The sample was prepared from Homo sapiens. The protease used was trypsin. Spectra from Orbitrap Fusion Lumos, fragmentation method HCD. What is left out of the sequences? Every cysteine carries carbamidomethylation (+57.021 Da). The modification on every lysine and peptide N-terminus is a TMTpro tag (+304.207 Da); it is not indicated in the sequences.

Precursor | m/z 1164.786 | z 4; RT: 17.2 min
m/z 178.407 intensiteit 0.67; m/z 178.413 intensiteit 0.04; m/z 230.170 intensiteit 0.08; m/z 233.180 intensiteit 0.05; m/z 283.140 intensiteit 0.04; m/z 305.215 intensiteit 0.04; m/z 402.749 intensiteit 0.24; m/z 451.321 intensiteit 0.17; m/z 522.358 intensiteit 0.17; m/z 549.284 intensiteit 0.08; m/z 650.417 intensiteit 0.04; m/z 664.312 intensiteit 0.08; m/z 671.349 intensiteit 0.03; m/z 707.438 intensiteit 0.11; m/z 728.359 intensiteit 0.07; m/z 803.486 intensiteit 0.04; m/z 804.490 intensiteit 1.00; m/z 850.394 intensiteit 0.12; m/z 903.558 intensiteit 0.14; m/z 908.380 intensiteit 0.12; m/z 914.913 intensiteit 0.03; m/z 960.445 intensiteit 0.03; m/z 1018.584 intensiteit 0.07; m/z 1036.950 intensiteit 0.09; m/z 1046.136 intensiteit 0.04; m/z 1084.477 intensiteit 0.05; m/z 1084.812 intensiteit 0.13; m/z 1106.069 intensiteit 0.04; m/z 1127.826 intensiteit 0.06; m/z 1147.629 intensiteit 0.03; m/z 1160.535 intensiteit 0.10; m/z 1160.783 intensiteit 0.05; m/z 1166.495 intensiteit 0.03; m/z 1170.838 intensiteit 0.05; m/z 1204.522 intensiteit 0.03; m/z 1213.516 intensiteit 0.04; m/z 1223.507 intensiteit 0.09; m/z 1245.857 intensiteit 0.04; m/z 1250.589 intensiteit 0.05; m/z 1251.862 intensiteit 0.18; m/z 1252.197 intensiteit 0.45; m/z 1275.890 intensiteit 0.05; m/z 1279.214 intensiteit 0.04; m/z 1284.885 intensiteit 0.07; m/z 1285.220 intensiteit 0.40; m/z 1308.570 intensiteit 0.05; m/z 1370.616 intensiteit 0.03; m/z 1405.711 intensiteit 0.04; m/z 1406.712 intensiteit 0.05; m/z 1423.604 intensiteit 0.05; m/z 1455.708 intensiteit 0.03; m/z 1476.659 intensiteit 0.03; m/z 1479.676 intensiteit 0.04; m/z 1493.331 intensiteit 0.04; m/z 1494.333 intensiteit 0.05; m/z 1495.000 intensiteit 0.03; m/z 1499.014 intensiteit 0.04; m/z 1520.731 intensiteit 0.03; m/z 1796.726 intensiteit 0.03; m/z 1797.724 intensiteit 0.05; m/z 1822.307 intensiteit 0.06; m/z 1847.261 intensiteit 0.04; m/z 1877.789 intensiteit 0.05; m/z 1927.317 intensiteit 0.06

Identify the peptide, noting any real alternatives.
EDDEDKDEDEEDEEDKEEDEEEDVPGQAK
Probability correct: 0.99
Other possibilities: none

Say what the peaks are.
- internal PGQ, 283.140
- intact tag, 305.215
- y5++, 402.749
- y1, 451.321
- y2, 522.358
- b2, 549.284
- y3, 650.417
- b3, 664.312
- y4, 707.438
- b7++, 728.359
- y5, 804.490
- b9++, 850.394
- y6, 903.558
- b5, 908.380
- b10++, 914.913
- y7, 1018.584
- b12++, 1036.950
- b18+++, 1046.136
- b19+++, 1084.477
- b19+++ isotope, 1084.812
- y14++, 1106.069
- y8, 1147.629
- prec-NH3++++, 1160.535
- prec-NH3++++ isotope, 1160.783
- b22+++, 1213.516
- b15++, 1223.507
- b23+++, 1251.862
- b23+++ isotope, 1252.197
- b24+++, 1284.885
- y10, 1405.711
- y10 isotope, 1406.712
- b7, 1455.708
- y11, 1520.731